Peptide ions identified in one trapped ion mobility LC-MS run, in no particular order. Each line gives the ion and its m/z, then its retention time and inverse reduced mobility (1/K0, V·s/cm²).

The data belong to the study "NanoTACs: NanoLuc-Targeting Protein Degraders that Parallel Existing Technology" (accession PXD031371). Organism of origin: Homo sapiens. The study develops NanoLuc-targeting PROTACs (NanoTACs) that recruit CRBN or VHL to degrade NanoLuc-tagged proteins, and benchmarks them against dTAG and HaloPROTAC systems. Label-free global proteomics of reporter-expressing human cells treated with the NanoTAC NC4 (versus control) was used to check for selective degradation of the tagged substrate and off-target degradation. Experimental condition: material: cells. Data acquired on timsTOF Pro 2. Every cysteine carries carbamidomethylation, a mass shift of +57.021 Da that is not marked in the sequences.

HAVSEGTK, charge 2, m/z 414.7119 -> 1/K0 0.770, RT 11.2 min
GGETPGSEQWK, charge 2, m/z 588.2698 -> 1/K0 0.868, RT 39.4 min
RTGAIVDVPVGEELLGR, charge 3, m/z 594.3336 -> 1/K0 0.827, RT 87.8 min
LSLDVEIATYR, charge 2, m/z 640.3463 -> 1/K0 0.914, RT 87.5 min
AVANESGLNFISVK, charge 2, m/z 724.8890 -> 1/K0 0.972, RT 79.0 min
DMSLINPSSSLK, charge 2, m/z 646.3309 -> 1/K0 0.922, RT 77.4 min
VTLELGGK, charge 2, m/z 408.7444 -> 1/K0 0.733, RT 49.4 min
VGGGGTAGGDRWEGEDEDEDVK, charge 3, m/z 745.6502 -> 1/K0 0.859, RT 48.2 min
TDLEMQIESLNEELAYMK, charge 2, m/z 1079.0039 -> 1/K0 1.195, RT 108.5 min
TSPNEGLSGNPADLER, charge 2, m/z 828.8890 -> 1/K0 1.011, RT 58.1 min
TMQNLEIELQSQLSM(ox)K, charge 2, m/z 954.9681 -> 1/K0 1.112, RT 92.9 min
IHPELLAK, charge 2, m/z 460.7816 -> 1/K0 0.852, RT 42.5 min
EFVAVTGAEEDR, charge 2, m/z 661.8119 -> 1/K0 0.922, RT 55.3 min
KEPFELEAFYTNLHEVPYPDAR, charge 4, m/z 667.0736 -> 1/K0 0.894, RT 97.0 min